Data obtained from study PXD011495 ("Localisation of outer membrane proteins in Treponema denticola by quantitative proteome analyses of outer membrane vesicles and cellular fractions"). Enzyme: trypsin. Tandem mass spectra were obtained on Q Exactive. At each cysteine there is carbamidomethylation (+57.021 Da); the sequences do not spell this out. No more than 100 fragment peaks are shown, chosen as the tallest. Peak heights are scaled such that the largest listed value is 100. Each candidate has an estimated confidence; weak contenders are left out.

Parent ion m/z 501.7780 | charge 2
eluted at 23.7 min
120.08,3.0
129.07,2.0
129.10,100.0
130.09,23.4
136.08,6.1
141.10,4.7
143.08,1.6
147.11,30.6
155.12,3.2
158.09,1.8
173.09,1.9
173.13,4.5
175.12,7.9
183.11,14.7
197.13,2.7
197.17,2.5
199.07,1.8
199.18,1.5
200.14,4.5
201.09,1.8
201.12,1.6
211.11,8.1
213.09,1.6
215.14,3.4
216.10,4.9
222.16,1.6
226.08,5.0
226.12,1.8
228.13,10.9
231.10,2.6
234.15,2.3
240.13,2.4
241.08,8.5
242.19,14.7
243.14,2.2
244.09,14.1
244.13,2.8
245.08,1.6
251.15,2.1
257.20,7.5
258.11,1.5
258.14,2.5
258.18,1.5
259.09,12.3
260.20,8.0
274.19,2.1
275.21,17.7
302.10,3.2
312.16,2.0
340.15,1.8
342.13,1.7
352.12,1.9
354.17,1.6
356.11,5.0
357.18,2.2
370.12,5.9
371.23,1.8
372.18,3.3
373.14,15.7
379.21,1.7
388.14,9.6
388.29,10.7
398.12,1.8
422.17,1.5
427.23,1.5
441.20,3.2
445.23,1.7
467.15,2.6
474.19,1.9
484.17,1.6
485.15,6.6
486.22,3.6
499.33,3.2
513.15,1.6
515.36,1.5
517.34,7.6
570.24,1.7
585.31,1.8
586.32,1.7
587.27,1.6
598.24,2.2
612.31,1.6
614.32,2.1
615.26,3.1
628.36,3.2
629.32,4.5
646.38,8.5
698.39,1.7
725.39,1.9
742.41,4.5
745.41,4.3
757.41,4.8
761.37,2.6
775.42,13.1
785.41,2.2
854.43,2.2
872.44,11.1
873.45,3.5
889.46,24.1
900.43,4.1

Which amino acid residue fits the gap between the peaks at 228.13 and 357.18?
Gap: 129.05 | Match: glutamate (E) | Residue mass: 129.04

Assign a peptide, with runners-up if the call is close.
INEEELKK (0.99)

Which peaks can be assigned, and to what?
[(147.11, "y1"), (275.21, "y2"), (388.29, "y3"), (517.34, "y4"), (646.38, "y5"), (775.42, "y6"), (889.46, "y7"), (445.23, "y7++"), (228.13, "b2"), (357.18, "b3"), (486.22, "b4"), (615.26, "b5"), (129.10, "y1-H2O"), (130.09, "y1-NH3"), (257.20, "y2-H2O"), (258.18, "y2-NH3"), (499.33, "y4-H2O"), (628.36, "y5-H2O"), (757.41, "y6-H2O"), (379.21, "y6-H2O++"), (872.44, "y7-NH3"), (211.11, "b2-NH3"), (340.15, "b3-NH3"), (598.24, "b5-NH3"), (200.14, "a2"), (354.17, "EEL-H2O internal"), (370.12, "EEE-H2O internal"), (371.23, "ELK internal"), (372.18, "EEL internal"), (373.14, "NEE internal"), (388.14, "EEE internal")]

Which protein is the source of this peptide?
Glutamate--tRNA ligase (gltX, Q73R87), residues 351 to 358.

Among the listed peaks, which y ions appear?
y1, y2, y3, y4, y5, y6 and y7.

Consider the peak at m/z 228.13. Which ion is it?
At m/z 228.13 the ion is b2, which denotes the first 2 residues (IN), charge 1+.